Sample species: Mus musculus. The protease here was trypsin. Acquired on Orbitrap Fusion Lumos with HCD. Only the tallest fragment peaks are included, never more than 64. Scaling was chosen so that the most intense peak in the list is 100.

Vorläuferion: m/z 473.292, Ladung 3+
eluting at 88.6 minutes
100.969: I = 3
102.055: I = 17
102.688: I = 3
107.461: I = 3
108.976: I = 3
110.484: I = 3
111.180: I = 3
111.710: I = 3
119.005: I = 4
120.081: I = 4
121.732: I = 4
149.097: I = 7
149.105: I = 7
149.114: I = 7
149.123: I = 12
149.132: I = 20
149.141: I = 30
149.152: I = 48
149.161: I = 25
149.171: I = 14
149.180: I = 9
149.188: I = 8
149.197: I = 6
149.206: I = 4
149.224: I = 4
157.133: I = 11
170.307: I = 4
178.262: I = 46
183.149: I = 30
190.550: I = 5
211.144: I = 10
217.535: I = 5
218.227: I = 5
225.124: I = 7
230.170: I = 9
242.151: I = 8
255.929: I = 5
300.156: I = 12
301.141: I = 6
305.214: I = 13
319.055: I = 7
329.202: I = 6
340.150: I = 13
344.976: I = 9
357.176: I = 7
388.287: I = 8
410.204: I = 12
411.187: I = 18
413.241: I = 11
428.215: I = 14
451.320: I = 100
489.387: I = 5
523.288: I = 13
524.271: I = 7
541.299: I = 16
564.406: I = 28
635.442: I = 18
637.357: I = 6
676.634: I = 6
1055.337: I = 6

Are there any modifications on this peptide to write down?
Yes, the peptide is modified: a TMTpro tag on K10.

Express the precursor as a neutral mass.
Take the m/z, subtract 1.00728, multiply what remains by 3, and you get 1416.854 Da.

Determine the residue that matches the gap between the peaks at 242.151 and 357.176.
The distance between the peaks is 115.025, which fits the residue mass of aspartate (D), 115.027.

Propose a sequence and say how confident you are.
QLDALLEALK(+304.21)
Posterior probability: 99%

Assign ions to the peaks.
102.055 = imm. E, 225.124 = b2-17, 242.151 = b2, 300.156 = int. LDA, 305.214 = intact tag, 340.150 = b3-17, 357.176 = b3, 410.204 = b4-18, 411.187 = b4-17, 413.241 = int. LDAL, 428.215 = b4, 451.320 = y1, 523.288 = b5-18, 524.271 = b5-17, 541.299 = b5, 564.406 = y2, 635.442 = y3, 637.357 = b6-17

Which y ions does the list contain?
y1, y2 and y3.

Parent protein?
Laminin subunit beta-2 (Lamb2, Q61292), residues 1663 to 1672.

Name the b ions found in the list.
b2, b3, b4 and b5.

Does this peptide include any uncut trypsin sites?
No missed cleavages.